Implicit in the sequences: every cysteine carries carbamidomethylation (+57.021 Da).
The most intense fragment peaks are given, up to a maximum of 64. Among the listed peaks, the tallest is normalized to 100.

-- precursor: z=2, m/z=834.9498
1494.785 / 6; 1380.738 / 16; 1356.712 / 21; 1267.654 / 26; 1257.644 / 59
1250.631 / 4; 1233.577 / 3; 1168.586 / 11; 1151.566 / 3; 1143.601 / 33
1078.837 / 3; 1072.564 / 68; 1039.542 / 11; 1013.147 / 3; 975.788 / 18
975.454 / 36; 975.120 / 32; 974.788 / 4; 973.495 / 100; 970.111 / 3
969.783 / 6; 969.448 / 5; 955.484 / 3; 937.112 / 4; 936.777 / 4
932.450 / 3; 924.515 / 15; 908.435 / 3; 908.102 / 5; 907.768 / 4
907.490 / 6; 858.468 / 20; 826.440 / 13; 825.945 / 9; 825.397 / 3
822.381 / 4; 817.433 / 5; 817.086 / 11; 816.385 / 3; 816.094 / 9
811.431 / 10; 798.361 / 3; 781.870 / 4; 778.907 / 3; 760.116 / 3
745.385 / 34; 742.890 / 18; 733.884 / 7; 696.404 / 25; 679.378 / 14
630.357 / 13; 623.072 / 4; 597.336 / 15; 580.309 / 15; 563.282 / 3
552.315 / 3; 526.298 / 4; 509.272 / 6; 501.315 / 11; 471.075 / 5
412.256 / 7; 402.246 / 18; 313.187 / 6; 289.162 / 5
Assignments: [(289.162, "y2 +NR"), (402.246, "y3 +L"), (501.315, "y4 +V"), (630.357, "y5 +E"), (745.385, "y6 +D"), (858.468, "y7 +L"), (973.495, "y8 +D"), (1072.564, "y9 +V"), (1143.601, "y10 +A"), (1257.644, "y11 +N"), (1356.712, "y12 +V"), (742.890, "y13^2+ +Q"), (313.187, "b3 +IAQ"), (412.256, "b4 +V"), (526.298, "b5 +N"), (597.336, "b6 +A"), (696.404, "b7 +V"), (811.431, "b8 +D"), (924.515, "b9 +L"), (1039.542, "b10 +D"), (1168.586, "b11 +E"), (1267.654, "b12 +V"), (1380.738, "b13 +L"), (1494.785, "b14 +N"), (955.484, "y8-H2O"), (733.884, "y13-H2O^2+"), (509.272, "b5-NH3"), (580.309, "b6-NH3"), (679.378, "b7-NH3"), (907.490, "b9-NH3"), (1151.566, "b11-NH3"), (1250.631, "b12-NH3"), (825.945, "p-H2O^2+"), (826.440, "p-NH3^2+")]
First choice: IAQVNAVDLDEVLNR [99%]
PTMs: none; Molecular formula: C71H121N21O25; Calculated monoisotopic mass: 1667.8842 Da; Share of listed intensity explained: 76%; Cleavages seen: 13 of 14; Source protein: Probable manganese-dependent inorganic pyrophosphatase (ppaC, P65752); Protein positions: 216-230; Observed mass: 1667.885 Da

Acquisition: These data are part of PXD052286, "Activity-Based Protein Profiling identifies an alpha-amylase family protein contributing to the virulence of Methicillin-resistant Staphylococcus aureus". organism=Staphylococcus aureus. Proteins were subjected to digestion with trypsin. Fragment spectra were generated by CID and measured on LTQ Orbitrap.